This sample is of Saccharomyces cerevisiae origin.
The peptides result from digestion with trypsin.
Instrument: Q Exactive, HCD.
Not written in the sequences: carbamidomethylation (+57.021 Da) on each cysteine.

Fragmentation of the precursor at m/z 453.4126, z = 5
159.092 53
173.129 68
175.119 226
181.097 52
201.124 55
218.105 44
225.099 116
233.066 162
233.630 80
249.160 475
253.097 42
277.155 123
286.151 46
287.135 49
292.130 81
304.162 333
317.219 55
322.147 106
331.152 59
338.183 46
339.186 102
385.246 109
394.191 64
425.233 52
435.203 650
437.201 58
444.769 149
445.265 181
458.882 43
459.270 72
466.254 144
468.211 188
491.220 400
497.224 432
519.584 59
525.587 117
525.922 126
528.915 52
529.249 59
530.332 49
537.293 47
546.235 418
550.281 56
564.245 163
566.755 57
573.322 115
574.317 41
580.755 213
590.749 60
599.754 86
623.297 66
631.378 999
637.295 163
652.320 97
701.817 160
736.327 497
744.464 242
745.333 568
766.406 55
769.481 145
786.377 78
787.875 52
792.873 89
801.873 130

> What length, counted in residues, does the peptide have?
18 amino acid residues.

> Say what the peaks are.
mz,ion
173.129,int(SL-CO)
175.119,y1
201.124,int(SL)
218.105,y3++
286.151,y2-H2O
287.135,y2-NH3
304.162,y2
322.147,y5-H2O++
331.152,y5++
435.203,y3
468.211,b11+++
497.224,b12+++
546.235,y4-H2O
564.245,y4
580.755,b9++
637.295,b10++
701.817,b11++
736.327,b12-H2O++
745.333,b12++
792.873,b13-H2O++
801.873,b13++

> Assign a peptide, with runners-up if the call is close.
YKDESDREHLESLPEMER (almost certain, 99%)

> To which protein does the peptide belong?
RNA polymerase-associated protein RTF1 (RTF1, P53064), residues 86 to 103.

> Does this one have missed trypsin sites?
2, C-terminal to K2 and R7.